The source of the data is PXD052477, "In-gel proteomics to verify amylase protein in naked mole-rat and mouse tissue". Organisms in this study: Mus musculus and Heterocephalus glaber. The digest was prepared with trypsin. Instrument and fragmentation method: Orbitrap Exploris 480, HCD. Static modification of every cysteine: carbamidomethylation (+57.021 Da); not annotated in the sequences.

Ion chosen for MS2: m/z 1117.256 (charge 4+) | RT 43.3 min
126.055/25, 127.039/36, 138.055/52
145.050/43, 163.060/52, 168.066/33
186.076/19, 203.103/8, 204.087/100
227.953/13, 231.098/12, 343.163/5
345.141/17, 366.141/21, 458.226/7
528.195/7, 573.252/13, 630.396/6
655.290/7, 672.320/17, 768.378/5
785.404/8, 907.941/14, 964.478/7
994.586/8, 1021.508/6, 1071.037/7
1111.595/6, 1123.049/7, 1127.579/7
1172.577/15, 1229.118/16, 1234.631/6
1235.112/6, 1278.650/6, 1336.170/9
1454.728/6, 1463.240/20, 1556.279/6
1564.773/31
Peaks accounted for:
- 630.40: y5
- 994.59: y8
- 907.94: y15(2+)
- 964.48: y16(2+)
- 1021.51: y17(2+)
- 1071.04: y18(2+)
- 1127.58: y19(2+)
- 1234.63: y21(2+)
- 231.10: b2
- 345.14: b3
- 458.23: b4
- 573.25: b5
- 672.32: b6
- 785.40: b7
- 1111.60: b10
- 1278.65: y10-NH3
- 655.29: b6-NH3
- 768.38: b7-NH3
- 203.10: a2
- 138.06: oxonium HexNAc fragment
- 168.07: oxonium HexNAc-2H2O
- 186.08: oxonium HexNAc-H2O
- 204.09: oxonium HexNAc
- 366.14: oxonium HexHexNAc
- 528.20: oxonium Hex2HexNAc
- 1463.24: Y0(2+)
- 1564.77: Y1(2+)
- 343.16: NLD internal
Possible identities: {"TENLDVIVN(+1540.53)ISDTESWDQHVQKLNK": "highly likely"}
Modified residues: an N-glycan of composition HexNAc2Hex7 on N9; Share of listed intensity explained: 66%; Stretches of unproven order: T1-E2, S11-D17, Q18-V20, Q21-K25